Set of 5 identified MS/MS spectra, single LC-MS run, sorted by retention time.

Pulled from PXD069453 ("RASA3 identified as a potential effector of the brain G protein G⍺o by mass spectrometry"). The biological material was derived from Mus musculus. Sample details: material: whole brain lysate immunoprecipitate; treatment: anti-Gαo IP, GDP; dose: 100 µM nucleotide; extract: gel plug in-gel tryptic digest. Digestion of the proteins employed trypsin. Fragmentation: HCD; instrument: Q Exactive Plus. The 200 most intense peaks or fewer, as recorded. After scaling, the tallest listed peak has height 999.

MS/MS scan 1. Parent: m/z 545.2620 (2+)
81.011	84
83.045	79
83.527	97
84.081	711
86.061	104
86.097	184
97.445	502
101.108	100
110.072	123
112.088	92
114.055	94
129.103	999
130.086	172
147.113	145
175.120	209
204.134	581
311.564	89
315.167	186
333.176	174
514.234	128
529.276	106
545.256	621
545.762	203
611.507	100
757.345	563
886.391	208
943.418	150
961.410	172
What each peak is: y1 +K at 147.11; y2 +G at 204.13; y3 +E at 333.18; b1 +[+42.0106]-A at 114.06; b6 at 757.35; b7 +E at 886.39; b8 +G at 943.42; y1-H2O at 129.10; y1-NH3 at 130.09; y3-H2O at 315.17; a1 at 86.06; internal-DERK at 529.28; K-NH3 immonium at 84.08; K immonium at 101.11; R-NH3 immonium at 112.09
Leading candidate: [+42.0106]-ADERKDEGK - 98%
Modified residues: acetylation on the N-terminus | Cleavages seen: 4 of 8 | From protein: Microtubule-associated protein 2 (Map2, P20357) | Neutral mass: 1088.509 Da | Order taken from the database: D2-D6

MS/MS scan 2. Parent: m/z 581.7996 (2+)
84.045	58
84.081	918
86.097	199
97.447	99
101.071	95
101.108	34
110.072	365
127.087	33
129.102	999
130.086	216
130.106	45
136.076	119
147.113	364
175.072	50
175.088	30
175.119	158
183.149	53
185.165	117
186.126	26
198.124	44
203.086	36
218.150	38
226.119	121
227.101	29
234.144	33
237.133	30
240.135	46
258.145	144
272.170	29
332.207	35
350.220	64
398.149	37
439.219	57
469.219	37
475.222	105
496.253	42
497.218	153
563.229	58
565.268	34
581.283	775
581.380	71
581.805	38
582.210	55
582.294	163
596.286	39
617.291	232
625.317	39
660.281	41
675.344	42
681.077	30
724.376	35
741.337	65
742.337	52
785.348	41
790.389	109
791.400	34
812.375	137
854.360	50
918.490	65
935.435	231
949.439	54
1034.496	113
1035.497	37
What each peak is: y1 +K at 147.11; y3 +YE at 439.22; y5 +HV at 675.34; y7 +ME at 935.44; y8 +V at 1034.50; b5 at 625.32; b6 +V at 724.38; y1-H2O at 129.10; y1-NH3 at 130.09; y2-H2O at 258.15; a1 at 101.11; precursor^2 at 581.81; internal-MEH at 398.15; internal-VMEH at 497.22; E-H2O immonium at 84.05; K-NH3 immonium at 84.08; H immonium at 110.07; Y immonium at 136.08; y1-H2O M+1 at 130.11; y8 M+1 at 1035.50
Leading candidate: KVMEHVYEK - 99%
Modified residues: none | Cleavages seen: 6 of 8 | From protein: WD repeat-containing protein 48 (Wdr48, Q8BH57) | Neutral mass: 1161.585 Da | Order taken from the database: M3-E4, Y7-E8

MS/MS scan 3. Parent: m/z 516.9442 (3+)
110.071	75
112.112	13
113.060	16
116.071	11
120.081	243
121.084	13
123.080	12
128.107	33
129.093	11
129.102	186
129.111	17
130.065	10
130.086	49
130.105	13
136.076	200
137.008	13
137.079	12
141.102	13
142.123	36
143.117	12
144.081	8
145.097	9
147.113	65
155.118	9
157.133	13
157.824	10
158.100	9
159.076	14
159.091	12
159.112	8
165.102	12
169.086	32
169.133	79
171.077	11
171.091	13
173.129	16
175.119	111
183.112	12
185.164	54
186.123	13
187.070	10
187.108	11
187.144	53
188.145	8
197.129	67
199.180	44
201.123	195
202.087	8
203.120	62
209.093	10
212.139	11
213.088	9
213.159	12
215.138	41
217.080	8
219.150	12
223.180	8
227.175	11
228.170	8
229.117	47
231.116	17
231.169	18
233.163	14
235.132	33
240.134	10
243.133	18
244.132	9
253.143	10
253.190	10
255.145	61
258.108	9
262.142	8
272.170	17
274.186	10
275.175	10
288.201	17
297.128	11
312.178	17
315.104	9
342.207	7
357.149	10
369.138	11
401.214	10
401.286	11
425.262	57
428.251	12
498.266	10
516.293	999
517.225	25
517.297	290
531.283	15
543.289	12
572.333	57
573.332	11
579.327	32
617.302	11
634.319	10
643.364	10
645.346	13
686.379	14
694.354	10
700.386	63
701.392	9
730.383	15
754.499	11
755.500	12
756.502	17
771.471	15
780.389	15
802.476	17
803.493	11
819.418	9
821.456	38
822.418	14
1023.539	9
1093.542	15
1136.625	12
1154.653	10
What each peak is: y1 +R at 175.12; y2 +H at 312.18; y3 +L at 425.26; y4 +F at 572.33; y5 +A at 643.36; y6 +G at 700.39; y9 +ETY at 1093.54; b2 +DI at 229.12; b6 at 686.38; a2 at 201.12; H immonium at 110.07; F immonium at 120.08; Y immonium at 136.08; F immonium M+1 at 121.08; Y immonium M+1 at 137.08; y4 M+1 at 573.33; y6 M+1 at 701.39
Leading candidate: DIVKETYGAFLHR - 99%
Modified residues: none | Cleavages seen: 9 of 12 | Neutral mass: 1547.811 Da | Order taken from the database: D1-I2, V3-K4, E5-T6

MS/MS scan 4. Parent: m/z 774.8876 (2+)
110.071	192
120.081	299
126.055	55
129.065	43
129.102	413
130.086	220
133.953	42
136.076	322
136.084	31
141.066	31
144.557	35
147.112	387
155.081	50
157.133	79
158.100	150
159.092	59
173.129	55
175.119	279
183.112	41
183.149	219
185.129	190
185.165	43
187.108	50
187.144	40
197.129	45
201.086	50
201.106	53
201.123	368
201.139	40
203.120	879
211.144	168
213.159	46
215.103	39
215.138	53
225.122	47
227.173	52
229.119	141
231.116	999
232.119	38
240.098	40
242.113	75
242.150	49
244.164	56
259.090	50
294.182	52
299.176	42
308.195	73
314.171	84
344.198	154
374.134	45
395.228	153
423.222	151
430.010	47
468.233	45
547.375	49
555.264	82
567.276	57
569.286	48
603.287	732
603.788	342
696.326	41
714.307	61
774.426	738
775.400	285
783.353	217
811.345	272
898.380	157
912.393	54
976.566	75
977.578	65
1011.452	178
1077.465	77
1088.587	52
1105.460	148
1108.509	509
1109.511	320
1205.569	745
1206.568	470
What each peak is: y1 +K at 147.11; y2 +F at 294.18; y3 +T at 395.23; y5 +GD at 567.28; y6 +E at 696.33; y7 +S at 783.35; y8 +D at 898.38; y9 +I at 1011.45; y10 +P at 1108.51; y11 +P at 1205.57; y11^2 at 603.29; b2 +MV at 231.12; b3 +L at 344.20; y1-H2O at 129.10; y1-NH3 at 130.09; a2 at 203.12; internal-LP-CO at 183.15; internal-VL-CO at 185.17; internal-ID-CO at 201.12; internal-LP at 211.14; internal-VL at 213.16; internal-ID at 229.12; internal-LPP at 308.20; internal-PPID at 423.22; F immonium at 120.08; b2 M+1 at 232.12; y11^2 M+1 at 603.79; y10 M+1 at 1109.51; y11 M+1 at 1206.57
Leading candidate: MVLPPIDSEGDTFK - 99%
Modified residues: none | Cleavages seen: 11 of 13 | From protein: MAP/microtubule affinity-regulating kinase 3 (Mark3, A0A1Y7VNZ6) | Neutral mass: 1547.761 Da | Order taken from the database: M1-V2, G10-D11

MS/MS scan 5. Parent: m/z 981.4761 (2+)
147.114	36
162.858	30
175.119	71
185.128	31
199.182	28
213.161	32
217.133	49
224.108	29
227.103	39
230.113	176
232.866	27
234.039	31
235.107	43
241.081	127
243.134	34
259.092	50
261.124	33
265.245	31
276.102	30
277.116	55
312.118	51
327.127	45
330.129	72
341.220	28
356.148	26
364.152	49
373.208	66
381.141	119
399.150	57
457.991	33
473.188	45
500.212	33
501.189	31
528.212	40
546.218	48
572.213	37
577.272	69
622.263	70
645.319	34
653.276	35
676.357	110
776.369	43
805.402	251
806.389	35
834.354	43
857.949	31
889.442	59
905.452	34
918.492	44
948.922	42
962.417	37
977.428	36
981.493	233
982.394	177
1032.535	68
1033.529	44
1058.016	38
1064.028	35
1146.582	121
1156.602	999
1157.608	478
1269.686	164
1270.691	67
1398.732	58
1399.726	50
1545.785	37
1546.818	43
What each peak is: y1 +K at 147.11; y3 +PE at 373.21; y6 +QGS at 645.32; y8 +LM at 889.44; y11 +PGL at 1156.60; y12 +L at 1269.69; y13 +E at 1398.73; y14 +F at 1545.79; b2 +EE at 259.09; b3 +A at 330.13; b2-H2O at 241.08; b3-H2O at 312.12; b4-H2O at 399.15; b5-H2O at 546.22; internal-PE at 227.10; internal-SF at 235.11; internal-EL at 243.13; internal-FE at 277.12; internal-SFE at 364.15; y11 M+1 at 1157.61; y12 M+1 at 1270.69; y13 M+1 at 1399.73
Leading candidate: EEASFELPGLLMQGSPEK - 99%
Modified residues: none | Cleavages seen: 10 of 17 | From protein: Rab11 family-interacting protein 2 (Rab11fip2, G3XA57) | Neutral mass: 1960.938 Da | Order taken from the database: P8-L10, L11-M12, Q13-S15, P16-E17